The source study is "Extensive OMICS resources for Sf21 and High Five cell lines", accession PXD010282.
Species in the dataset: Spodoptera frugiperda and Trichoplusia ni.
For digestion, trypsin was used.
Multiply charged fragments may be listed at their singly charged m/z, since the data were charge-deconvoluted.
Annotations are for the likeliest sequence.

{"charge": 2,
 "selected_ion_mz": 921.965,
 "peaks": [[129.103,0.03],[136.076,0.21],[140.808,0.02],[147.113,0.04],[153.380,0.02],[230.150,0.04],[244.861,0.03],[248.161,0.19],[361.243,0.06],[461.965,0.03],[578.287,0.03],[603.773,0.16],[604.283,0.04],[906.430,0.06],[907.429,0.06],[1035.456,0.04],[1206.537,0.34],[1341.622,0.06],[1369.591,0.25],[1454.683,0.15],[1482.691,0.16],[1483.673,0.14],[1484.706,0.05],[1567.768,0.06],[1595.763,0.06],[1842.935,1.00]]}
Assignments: 129.103: y1-18, 136.076: imm(Y), 147.113: y1, 230.150: y2-18, 248.161: y2, 361.243: y3, 603.773: b10(2+), 906.430: b7, 907.429: b7 M+1, 1035.456: b8, 1206.537: b10, 1369.591: b11, 1454.683: a12, 1482.691: b12, 1567.768: a13, 1595.763: b13
Proposed peptide: IRQYETDENGYIITK, 99%
Chemical formula: C81H127N21O28; Explained intensity: 57%; Organism: Trichoplusia ni; Neutral mass: 1841.915 Da; Residues whose order the peaks leave open: I1-D7, N9-G10